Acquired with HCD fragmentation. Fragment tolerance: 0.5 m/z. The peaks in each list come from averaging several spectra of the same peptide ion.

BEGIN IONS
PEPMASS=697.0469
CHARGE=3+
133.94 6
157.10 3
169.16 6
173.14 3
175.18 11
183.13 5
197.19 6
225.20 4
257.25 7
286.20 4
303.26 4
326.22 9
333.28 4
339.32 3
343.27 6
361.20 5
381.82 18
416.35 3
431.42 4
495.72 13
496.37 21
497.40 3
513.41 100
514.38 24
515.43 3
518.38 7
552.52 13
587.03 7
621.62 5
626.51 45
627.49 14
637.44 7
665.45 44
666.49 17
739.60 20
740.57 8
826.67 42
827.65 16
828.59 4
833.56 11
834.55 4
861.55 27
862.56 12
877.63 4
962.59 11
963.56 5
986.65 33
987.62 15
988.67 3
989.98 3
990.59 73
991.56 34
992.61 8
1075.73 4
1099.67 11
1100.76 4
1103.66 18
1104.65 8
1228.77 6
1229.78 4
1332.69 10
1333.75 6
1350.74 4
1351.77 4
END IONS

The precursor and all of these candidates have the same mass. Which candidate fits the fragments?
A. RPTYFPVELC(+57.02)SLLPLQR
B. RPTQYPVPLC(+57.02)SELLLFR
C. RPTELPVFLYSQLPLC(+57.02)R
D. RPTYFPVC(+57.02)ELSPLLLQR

Selected: A, RPTYFPVELC(+57.02)SLLPLQR. Match counts for b and y ions: 22 for A, 3 for B, 3 for C and 13 for D.

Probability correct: 0.99
Interpreted peaks: 175.18: y(1) +R, 303.26: y(2) +Q, 416.35: y(3) +L, 513.41: y(4) +P, 257.25: y(4)²⁺, 626.51: y(5) +L, 739.60: y(6) +L, 826.67: y(7) +S, 986.65: y(8) +C(+57.02), 1099.67: y(9) +L, 1228.77: y(10) +E, 518.38: b(4), 665.45: b(5) +F, 333.28: b(5)²⁺, 381.82: b(6)²⁺ +P, 861.55: b(7) +V, 431.42: b(7)²⁺, 990.59: b(8) +E, 495.72: b(8)²⁺, 1103.66: b(9) +L, 552.52: b(9)²⁺, 1350.74: b(11) +C(+57.02)S, 286.20: y(2)-NH3, 1332.69: b(11)-H2O, 637.44: a(5), 833.56: a(7), 962.59: a(8), 514.38: y(4) M+1, 627.49: y(5) M+1, 666.49: b(5) M+1, 740.57: y(6) M+1, 827.65: y(7) M+1, 862.56: b(7) M+1, 987.62: y(8) M+1, 991.56: b(8) M+1, 1100.76: y(9) M+1, 1104.65: b(9) M+1, 1229.78: y(10) M+1, 1351.77: b(11) M+1